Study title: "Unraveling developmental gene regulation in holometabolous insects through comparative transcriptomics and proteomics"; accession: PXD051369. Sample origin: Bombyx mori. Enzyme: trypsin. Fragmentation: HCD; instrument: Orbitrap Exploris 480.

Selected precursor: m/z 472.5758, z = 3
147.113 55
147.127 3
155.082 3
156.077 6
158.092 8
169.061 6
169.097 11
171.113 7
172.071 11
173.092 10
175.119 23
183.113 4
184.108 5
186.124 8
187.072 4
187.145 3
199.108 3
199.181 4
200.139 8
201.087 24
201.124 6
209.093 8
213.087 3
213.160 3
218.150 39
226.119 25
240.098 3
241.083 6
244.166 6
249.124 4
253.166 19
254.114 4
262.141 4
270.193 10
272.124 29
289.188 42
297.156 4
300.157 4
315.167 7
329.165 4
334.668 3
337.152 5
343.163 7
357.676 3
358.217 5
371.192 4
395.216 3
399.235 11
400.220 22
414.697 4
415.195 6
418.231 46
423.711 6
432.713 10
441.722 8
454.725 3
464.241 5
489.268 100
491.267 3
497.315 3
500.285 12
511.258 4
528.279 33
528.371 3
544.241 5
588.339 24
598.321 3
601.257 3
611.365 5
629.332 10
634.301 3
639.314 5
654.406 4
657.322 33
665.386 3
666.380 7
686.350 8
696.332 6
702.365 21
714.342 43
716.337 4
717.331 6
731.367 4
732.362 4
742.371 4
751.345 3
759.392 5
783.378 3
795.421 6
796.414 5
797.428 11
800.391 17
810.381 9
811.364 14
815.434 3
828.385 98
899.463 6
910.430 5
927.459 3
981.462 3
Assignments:
  147.113 y1
  218.150 y2
  289.188 y3
  418.231 y4
  489.268 y5
  588.339 y6
  270.193 b2
  399.235 b3
  528.279 b4
  657.322 b5
  329.165 b5²⁺
  714.342 b6
  357.676 b6²⁺
  828.385 b7
  414.697 b7²⁺
  927.459 b8
  200.139 y2-H2O
  201.124 y2-NH3
  400.220 y4-H2O
  742.371 y8-NH3
  253.166 b2-NH3
  639.314 b5-H2O
  696.332 b6-H2O
  810.381 b7-H2O
  811.364 b7-NH3
  910.430 b8-NH3
  981.462 b9-NH3
  500.285 a4
  686.350 a6
  800.391 a7
  899.463 a8
  169.061 int(EG-H2O)
  171.113 int(VA)
  172.071 int(GN)
  173.092 int(AE-CO)
  187.072 int(EG)
  201.087 int(AE)
  254.114 int(AEA-H2O)
  272.124 int(AEA)
  300.157 int(VAE)
  343.163 int(AEAA)
  371.192 int(VAEA)
  415.195 int(REE)
  544.241 int(REEE)
Suggested sequence: IREEEGNVAEAAK 0.99
Chemical formula: C58H98N18O23; Matched intensity: 71%; Source protein: Proteasome 26S non-ATPase subunit 12 (692900, Q2F5W8); Location: 155-167; Organism: Bombyx mori; Observed mass: 1414.706 Da